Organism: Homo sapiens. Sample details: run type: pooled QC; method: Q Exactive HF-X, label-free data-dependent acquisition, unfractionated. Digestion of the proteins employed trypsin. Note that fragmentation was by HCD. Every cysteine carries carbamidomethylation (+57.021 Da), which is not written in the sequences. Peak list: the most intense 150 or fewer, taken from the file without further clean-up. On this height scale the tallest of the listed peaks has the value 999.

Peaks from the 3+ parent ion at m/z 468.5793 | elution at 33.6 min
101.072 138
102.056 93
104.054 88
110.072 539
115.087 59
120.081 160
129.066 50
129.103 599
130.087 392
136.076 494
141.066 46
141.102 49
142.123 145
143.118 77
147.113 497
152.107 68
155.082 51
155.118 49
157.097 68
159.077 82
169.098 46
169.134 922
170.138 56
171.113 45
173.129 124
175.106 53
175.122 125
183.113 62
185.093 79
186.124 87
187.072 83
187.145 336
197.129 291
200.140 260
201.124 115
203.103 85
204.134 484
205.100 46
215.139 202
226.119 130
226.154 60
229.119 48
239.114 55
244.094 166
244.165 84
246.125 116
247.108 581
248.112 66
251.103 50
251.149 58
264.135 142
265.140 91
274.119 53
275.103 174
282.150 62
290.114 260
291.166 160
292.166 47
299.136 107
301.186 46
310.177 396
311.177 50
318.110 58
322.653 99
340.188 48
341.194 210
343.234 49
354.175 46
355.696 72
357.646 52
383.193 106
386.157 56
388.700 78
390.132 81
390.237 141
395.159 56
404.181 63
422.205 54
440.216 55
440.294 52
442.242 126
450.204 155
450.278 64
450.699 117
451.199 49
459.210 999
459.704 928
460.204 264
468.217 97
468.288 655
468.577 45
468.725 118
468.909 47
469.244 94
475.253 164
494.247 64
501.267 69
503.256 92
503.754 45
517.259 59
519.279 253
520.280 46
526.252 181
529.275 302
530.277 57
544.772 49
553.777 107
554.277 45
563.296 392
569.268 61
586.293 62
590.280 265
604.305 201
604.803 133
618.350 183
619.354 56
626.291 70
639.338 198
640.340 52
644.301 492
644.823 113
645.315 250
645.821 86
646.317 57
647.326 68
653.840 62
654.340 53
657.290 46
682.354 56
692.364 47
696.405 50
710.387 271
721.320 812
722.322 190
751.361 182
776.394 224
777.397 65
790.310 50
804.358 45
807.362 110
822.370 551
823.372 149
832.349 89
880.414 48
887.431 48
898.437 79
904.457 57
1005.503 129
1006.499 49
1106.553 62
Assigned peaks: 147.113 (y1), 310.177 (y2), 526.252 (y4), 639.338 (y5), 776.394 (y6), 388.700 (y6^2+), 904.457 (y7), 1005.503 (y8), 503.256 (y8^2+), 1106.553 (y9), 553.777 (y9^2+), 604.305 (y10^2+), 653.840 (y11^2+), 197.129 (b2), 129.103 (y1-18), 130.087 (y1-17), 292.166 (y2-18), 887.431 (y7-17), 494.247 (y8-18^2+), 544.772 (y9-18^2+), 169.134 (a2), 468.577 (precursor^3+), 101.072 (imm. Q), 102.056 (imm. E), 110.072 (imm. H), 136.076 (imm. Y), 170.138 (a2 M+1), 311.177 (y2 M+1), 468.909 (precursor^3+ M+1), 503.754 (y8^2+ M+1), 554.277 (y9^2+ M+1), 604.803 (y10^2+ M+1), 640.340 (y5 M+1), 654.340 (y11^2+ M+1), 777.397 (y6 M+1), 1006.499 (y8 M+1)
Proposed peptides:
1) PVTTTQHLSEYK - near certain
Modified residues: none
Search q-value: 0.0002
Species: Homo sapiens